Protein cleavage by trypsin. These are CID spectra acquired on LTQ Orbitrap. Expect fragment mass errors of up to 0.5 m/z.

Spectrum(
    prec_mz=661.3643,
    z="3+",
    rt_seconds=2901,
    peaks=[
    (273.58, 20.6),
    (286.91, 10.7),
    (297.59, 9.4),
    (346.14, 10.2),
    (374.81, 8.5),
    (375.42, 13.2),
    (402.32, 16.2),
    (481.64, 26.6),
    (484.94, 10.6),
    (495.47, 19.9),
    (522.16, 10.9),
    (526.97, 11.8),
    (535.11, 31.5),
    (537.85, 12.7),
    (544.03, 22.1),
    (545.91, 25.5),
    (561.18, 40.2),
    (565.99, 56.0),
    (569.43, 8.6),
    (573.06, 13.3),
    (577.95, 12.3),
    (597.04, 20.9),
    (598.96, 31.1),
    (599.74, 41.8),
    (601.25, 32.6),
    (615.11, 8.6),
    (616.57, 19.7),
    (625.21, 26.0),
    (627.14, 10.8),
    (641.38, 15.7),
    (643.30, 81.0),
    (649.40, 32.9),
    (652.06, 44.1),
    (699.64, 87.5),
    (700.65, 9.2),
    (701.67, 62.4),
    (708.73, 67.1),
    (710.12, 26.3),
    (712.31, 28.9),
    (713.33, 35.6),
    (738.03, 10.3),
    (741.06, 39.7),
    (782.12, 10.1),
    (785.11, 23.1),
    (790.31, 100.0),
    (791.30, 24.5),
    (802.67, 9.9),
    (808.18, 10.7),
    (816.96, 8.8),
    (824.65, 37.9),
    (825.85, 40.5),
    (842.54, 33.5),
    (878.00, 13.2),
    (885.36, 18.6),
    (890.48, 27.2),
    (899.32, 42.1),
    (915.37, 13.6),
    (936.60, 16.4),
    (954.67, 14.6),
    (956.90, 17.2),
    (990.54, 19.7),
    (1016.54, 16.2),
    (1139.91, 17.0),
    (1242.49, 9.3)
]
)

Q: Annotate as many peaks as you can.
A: 701.67 is y6; 577.95 is y10++; 708.73 is y12++; 790.31 is y13++; 825.85 is y14++; 899.32 is y15++; 713.33 is b6; 641.38 is b11++; 741.06 is b13++

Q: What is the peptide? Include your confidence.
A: ALFAYFDKPLDQATLLR - 99%